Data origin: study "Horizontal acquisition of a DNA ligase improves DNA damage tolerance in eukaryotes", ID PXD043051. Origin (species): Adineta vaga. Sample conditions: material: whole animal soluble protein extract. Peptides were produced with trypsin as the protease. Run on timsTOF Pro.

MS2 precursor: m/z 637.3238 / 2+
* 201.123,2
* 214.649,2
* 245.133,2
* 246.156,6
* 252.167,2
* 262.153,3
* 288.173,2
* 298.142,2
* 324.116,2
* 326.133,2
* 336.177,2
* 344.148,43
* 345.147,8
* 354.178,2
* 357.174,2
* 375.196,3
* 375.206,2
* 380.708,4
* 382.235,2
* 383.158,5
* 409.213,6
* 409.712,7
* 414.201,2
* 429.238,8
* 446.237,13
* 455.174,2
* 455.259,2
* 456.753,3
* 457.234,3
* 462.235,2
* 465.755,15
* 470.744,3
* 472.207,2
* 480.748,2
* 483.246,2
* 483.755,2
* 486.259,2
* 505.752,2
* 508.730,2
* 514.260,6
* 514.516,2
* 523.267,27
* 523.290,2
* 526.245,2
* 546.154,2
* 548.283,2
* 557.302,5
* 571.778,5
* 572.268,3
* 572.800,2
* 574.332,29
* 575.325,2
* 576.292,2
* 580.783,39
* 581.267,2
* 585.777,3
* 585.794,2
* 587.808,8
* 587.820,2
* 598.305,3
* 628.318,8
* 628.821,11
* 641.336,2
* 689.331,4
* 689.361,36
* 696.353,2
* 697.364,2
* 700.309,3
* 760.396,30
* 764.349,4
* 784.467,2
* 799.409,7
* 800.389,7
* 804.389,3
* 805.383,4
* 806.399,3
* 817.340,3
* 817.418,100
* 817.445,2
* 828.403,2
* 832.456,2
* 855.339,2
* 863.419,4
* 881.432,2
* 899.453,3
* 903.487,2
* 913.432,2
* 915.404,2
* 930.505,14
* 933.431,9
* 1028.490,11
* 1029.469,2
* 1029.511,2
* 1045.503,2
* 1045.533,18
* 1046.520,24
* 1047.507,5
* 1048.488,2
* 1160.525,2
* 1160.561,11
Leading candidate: LDDLGADKAEAR
Est. probability: 99%
Mods: none; Chemical formula: C52H88N16O21; Mass error: +1.6 ppm; Intensity explained: 72%; Backbone bonds with an ion: 10 of 11
Peak labels:
- y2, 246.156
- y3, 375.196
- y4, 446.237
- y5, 574.332
- y6, 689.361
- y7, 760.396
- y7 2+, 380.708
- y8, 817.418
- y8 2+, 409.213
- y9, 930.505
- y9 2+, 465.755
- y10, 1045.533
- y10 2+, 523.267
- y11, 1160.561
- y11 2+, 580.783
- b3, 344.148
- b4, 457.234
- b5, 514.260
- b7, 700.309
- b8, 828.403
- b9, 899.453
- b10, 1028.490
- y5-NH3, 557.302
- y6-H2O 2+, 336.177
- y8-H2O, 799.409
- y8-NH3, 800.389
- y9-H2O 2+, 456.753
- y11-H2O 2+, 571.778
- y11-NH3 2+, 572.268
- b3-H2O, 326.133
- b9-H2O, 881.432
- b10-H2O 2+, 505.752
- a2, 201.123
- a4, 429.238
- a5, 486.259
- parent-H2O 2+, 628.318
- parent-NH3 2+, 628.821